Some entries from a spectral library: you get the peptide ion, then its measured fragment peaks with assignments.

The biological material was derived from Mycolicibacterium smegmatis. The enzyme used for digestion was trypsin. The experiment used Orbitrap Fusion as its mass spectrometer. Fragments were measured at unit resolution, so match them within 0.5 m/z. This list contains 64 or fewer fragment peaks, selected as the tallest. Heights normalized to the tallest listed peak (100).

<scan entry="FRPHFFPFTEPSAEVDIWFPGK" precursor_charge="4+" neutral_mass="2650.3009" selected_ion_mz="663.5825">
<productMz>120.23 130.14 147.13 159.07 160.10 167.09 173.06 185.13 186.19 201.14 204.19 217.17 238.13 245.12 256.11 283.20 287.16 301.25 302.23 304.18 328.20 329.16 343.40 385.20 402.91 415.18 416.92 430.35 448.23 449.29 457.28 465.45 475.27 524.98 538.52 539.49 580.48 589.25 590.00 599.35 631.55 634.42 635.36 644.91 654.10 655.06 685.37 686.41 737.09 746.42 747.44 773.02 804.48 832.42 833.38 834.39 846.23 862.50 863.47 953.54 961.51 1076.59 1306.68 1307.68</productMz>
<relInt>10 9 8 31 6 12 5 7 5 13 16 12 8 6 7 8 9 100 16 11 13 10 9 15 7 10 11 8 22 8 5 9 7 8 17 10 22 5 9 8 5 14 6 19 33 6 12 7 12 7 7 7 6 36 18 7 12 14 10 7 8 7 13 11</relInt>
<annotation>"imm. F" "y(1)-NH3" "y(1)" "imm. W" "" "" "" "" "" "b(3)++" "y(2)" "" "" "" "" "y(3)-H2O" "b(2)-NH3" "y(3)" "" "b(2)" "" "" "b(5)++" "" "" "" "b(6)++" "y(4)-H2O" "y(4)" "y(4) iso1" "" "b(7)++" "" "" "" "" "" "" "" "" "" "y(5)" "y(5) iso1" "" "b(10)++" "" "b(5)" "" "b(12)-H2O++" "" "y(6)" "" "a(6)" "b(6)" "b(6) iso1" "" "b(14)++" "y(7)" "" "" "y(8)" "b(8)" "b(10)" "b(10) iso1"</annotation>
</scan>
Est. probability: 99%

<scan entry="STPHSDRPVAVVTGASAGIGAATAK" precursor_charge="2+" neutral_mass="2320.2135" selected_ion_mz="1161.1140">
<productMz>129.20 175.15 204.16 232.20 299.11 319.20 330.29 361.10 390.27 400.84 413.17 437.19 518.36 524.40 587.28 593.33 619.32 631.48 670.33 686.02 688.45 694.88 703.02 729.55 752.02 757.46 759.46 773.10 781.61 782.37 808.33 834.63 836.98 845.99 849.12 856.38 857.29 862.45 916.39 917.34 918.33 927.50 931.10 991.68 993.39 994.39 995.38 997.56 998.66 1002.29 1047.42 1048.26 1058.67 1066.98 1067.67 1075.67 1088.80 1129.60 1139.17 1144.68 1151.92 1152.70 1246.73 1268.65</productMz>
<relInt>20 19 12 29 11 29 11 15 24 11 11 12 34 12 11 12 23 14 11 12 12 11 12 29 14 20 15 14 18 14 30 21 34 58 21 18 37 19 22 38 52 20 26 25 78 53 26 29 34 26 100 17 16 37 19 26 16 14 26 12 37 26 20 14</relInt>
<annotation>"y(1)-H2O" "" "" "" "" "y(3)" "" "" "y(4)" "" "" "" "y(6)" "" "" "" "" "y(7)" "y(8)-H2O" "" "y(8)" "" "" "" "" "" "y(9)" "" "b(7)" "" "" "" "" "b(18)++" "y(19)++" "" "" "" "" "y(11)" "" "" "" "" "" "" "" "" "" "" "" "" "" "y(23)++" "" "y(13)" "" "b(11)-H2O" "" "" "precursor-H2O++" "" "b(12)" ""</annotation>
</scan>
Est. probability: 99%

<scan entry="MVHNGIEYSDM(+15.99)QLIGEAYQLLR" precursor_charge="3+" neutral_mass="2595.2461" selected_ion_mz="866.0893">
<productMz>129.10 130.11 136.12 143.12 159.12 171.15 175.16 185.16 187.06 199.18 200.06 263.05 276.11 315.24 326.19 339.20 344.23 350.13 368.19 391.13 401.29 411.25 413.25 483.13 513.27 529.42 539.27 541.38 564.86 573.81 610.48 614.25 624.22 641.21 643.49 647.43 652.42 670.61 692.59 703.15 711.68 750.10 763.48 764.47 778.75 781.43 813.51 831.01 892.45 898.47 899.41 944.38 948.57 949.53 950.53 951.55 992.59 1062.59 1063.59 1146.50 1155.67 1156.69 1175.73 1255.74</productMz>
<relInt>14 10 19 9 20 10 28 17 10 12 14 9 11 12 10 8 9 12 16 15 10 9 10 10 13 14 9 9 12 18 10 11 35 9 9 27 15 10 16 9 17 9 36 19 9 19 9 9 14 15 10 16 30 100 61 16 11 50 39 13 10 9 14 12</relInt>
<annotation>"" "" "imm. Y" "" "" "" "y(1)" "" "" "" "" "" "" "" "" "" "" "" "b(3)" "b(7)++" "y(3)" "" "" "" "" "y(4)" "b(5)" "" "" "b(10)++" "" "" "" "" "y(11)-H2O++" "b(11)++" "b(6) or y(11)++" "" "" "" "" "" "y(6)" "y(6) iso1" "" "b(7)" "" "" "y(7)" "" "" "b(8)" "" "y(8)" "y(8) iso1" "" "" "y(9)" "y(9) iso1" "b(10)" "" "" "y(10)" ""</annotation>
</scan>
Est. probability: 99%